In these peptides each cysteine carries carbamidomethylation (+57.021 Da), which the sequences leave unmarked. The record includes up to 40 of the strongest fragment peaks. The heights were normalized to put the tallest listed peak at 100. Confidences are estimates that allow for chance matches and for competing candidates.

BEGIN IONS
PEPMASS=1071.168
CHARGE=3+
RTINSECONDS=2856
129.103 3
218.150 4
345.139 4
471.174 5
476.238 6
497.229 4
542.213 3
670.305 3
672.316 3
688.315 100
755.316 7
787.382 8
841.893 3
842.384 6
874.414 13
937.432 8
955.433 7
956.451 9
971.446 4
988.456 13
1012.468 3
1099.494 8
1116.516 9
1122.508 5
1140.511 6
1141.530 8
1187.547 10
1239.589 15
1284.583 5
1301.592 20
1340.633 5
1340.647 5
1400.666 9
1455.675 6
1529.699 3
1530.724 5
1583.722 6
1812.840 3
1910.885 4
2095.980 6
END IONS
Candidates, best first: {"[-17.0265]-QKQEEESLGQVTDQVEVNAQNSVPDEEAK": "99%"}
Modified residues: cyclisation to pyroglutamate on the N-terminus
Calculated monoisotopic mass: 3210.4800 Da
Backbone bonds with an ion: 20 of 28
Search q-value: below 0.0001
Source protein: Caldesmon (CALD1, Q05682)
Residues the ladder does not order: Q1-E4, S7-L8, P24-D25, A28-K29
Fragment assignments:
218.150: y2
476.238: y4
688.315: y6
787.382: y7
874.414: y8
988.456: y9
1116.516: y10
1187.547: y11
1301.592: y12
1400.666: y13
1529.699: y14
497.229: b4
755.316: b6
955.433: b8
1012.468: b9
1140.511: b10
1239.589: b11
1340.633: b12
1455.675: b13
1583.722: b14
841.893: b15^2
1910.885: b17
2095.980: b19
129.103: y1-H2O
670.305: y6-H2O
971.446: y9-NH3
1099.494: y10-NH3
1284.583: y12-NH3
937.432: b8-H2O
1122.508: b10-H2O
345.139: int TDQ
471.174: int PDEE

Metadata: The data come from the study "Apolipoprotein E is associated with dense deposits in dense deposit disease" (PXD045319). The sample was taken from Homo sapiens. Conditions of this sample: material: laser-microdissected glomeruli (FFPE kidney biopsy). enzyme=trypsin.